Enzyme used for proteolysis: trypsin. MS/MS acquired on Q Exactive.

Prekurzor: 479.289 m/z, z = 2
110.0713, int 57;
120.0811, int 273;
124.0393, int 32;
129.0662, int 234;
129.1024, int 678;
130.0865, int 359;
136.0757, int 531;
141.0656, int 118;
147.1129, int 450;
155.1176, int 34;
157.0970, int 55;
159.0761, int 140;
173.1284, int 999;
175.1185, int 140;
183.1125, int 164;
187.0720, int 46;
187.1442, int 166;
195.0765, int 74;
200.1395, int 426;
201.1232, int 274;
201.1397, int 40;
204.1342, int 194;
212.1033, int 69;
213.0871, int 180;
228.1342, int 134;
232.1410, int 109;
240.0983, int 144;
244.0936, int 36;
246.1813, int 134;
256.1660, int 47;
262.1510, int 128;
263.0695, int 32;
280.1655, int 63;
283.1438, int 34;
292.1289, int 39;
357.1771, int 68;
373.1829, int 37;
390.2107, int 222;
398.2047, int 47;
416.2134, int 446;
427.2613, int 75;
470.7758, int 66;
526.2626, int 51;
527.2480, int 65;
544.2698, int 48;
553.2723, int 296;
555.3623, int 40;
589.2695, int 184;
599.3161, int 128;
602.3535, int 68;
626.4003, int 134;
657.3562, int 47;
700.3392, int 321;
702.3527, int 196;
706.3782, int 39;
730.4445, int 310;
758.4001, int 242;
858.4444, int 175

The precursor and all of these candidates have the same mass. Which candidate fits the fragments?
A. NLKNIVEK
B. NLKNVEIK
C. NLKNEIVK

C, NLKNEIVK. Matching the b and y ions to the spectrum gives 4 for A, 4 for B and 6 for C.

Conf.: confident, 98%
Fragment annotation: 129.1024 = y1-18, 130.0865 = y1-17, 147.1129 = y1, 200.1395 = a2, 228.1342 = b2, 246.1813 = y2, 357.1771 = internal-NEI, 470.7758 = precursor-17^2, 599.3161 = b5, 602.3535 = y5, 730.4445 = y6